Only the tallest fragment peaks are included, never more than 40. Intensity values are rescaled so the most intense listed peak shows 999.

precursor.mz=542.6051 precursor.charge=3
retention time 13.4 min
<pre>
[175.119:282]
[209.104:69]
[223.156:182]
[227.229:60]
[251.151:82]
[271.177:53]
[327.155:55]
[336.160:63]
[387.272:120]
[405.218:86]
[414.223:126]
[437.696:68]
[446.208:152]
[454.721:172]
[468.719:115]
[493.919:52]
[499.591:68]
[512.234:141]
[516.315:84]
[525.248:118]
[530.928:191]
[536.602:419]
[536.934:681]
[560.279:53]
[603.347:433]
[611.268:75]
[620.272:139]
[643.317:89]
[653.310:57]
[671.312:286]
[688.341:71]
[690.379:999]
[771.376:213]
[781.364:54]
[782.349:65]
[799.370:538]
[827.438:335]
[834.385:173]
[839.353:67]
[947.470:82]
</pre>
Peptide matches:
1) EREQQQHSSEVLR (confidence 0.99)
Modified residues: none | Chemical formula: C65H108N24O25 | Precursor mass error: +1.1 ppm | Share of listed intensity explained: 79% | Bonds covered: 8 of 12 | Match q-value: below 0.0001 | Protein match: Eukaryotic translation initiation factor 4 gamma 1-like isoform X1 (eif4g1b, A0AC58HE06)
Labelled peaks:
- 175.119: y1
- 271.177: y2-NH3
- 327.155: b5-H2O^2
- 336.160: b5^2
- 387.272: y3
- 405.218: y7-H2O^2
- 414.223: y7^2
- 468.719: b7^2
- 499.591: y12^3
- 512.234: b8^2
- 516.315: y4
- 525.248: b4-H2O
- 536.602: precursor-H2O^3
- 536.934: precursor-NH3^3
- 603.347: y5
- 611.268: b10-H2O^2
- 620.272: b10^2
- 643.317: a5
- 671.312: b5
- 690.379: y6
- 771.376: a6
- 781.364: b6-H2O
- 782.349: b6-NH3
- 799.370: b6
- 827.438: y7

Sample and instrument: Sample species: Danio rerio. Proteins were proteolysed with trypsin. MS2 fragmentation method: HCD.